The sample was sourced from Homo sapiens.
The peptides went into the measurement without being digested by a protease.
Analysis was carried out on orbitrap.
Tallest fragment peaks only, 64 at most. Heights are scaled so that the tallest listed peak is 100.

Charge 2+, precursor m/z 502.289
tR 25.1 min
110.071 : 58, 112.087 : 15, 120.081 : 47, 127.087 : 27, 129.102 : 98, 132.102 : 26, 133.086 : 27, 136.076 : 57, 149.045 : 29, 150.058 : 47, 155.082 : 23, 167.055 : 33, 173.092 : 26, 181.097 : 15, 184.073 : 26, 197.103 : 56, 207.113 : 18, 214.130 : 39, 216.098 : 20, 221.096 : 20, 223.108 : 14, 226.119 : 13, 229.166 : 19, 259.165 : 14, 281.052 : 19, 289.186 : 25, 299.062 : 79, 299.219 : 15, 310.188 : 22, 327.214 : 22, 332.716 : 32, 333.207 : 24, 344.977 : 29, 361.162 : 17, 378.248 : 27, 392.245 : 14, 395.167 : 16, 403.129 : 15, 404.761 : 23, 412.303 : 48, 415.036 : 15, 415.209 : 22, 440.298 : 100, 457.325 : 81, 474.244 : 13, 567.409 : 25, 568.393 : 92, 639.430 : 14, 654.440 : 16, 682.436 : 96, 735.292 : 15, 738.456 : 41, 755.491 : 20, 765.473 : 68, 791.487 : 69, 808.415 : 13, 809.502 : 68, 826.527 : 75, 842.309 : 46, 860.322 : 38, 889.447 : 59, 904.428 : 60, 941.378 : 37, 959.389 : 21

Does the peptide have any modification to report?
No, none to report.

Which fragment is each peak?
{"immonium R-NH3": 112.087, "y1": 150.058, "b2-NH3": 197.103, "b2": 214.130, "y2": 221.096, "a3": 299.219, "b3-NH3": 310.188, "b3": 327.214, "b6-H2O²⁺": 332.716, "b6-NH3²⁺": 333.207, "b7²⁺": 392.245, "a4": 412.303, "b4": 440.298, "b5": 568.393, "a6": 654.440, "b6": 682.436, "b7-H2O": 765.473}

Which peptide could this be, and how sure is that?
GRIIKNTAM
Reliability: 0.99

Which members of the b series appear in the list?
b2, b3, b4, b5, b6 and b7.

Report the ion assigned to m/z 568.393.
The ion b5 accounts for m/z 568.393: the first 5 residues (GRIIK), charge 1+.

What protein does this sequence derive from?
Phospholipase DDHD1 (DDHD1, Q8NEL9), residues 422 to 430.

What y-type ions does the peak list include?
y1 and y2.